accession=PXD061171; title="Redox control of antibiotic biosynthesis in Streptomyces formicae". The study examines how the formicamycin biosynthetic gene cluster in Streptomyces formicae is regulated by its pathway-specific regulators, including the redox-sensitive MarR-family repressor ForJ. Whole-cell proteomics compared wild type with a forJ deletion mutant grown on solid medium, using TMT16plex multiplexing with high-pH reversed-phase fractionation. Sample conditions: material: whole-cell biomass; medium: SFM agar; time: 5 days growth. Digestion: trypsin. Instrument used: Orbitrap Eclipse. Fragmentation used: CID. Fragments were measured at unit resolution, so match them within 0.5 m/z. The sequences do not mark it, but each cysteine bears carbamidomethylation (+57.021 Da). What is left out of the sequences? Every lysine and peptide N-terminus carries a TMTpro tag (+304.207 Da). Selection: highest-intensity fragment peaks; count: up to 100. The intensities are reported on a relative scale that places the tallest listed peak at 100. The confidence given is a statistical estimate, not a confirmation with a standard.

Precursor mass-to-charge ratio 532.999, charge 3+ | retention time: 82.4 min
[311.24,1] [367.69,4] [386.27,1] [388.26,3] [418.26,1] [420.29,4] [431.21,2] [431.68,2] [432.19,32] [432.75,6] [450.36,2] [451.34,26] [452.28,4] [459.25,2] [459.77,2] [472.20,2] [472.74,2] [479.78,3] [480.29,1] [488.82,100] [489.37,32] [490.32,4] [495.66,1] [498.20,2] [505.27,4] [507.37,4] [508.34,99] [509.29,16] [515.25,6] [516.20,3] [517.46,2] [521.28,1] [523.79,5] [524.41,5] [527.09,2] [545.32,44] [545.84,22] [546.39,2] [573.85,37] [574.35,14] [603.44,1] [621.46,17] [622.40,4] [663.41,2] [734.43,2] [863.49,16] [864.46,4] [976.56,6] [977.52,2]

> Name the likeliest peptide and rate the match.
ASTVAELIGK - secure, 99%

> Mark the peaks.
451.34: y1 +K; 508.34: y2 +G; 621.46: y3 +I; 663.41: b4; 976.56: b7 +AEL; 488.82: b7^2; 545.32: b8^2 +I; 573.85: b9^2 +G; 479.78: b7-H2O^2; 432.19: y5^2 or b6^2; 863.49: b6 or y5; 452.28: y1 M+1; 509.29: y2 M+1; 622.40: y3 M+1; 977.52: b7 M+1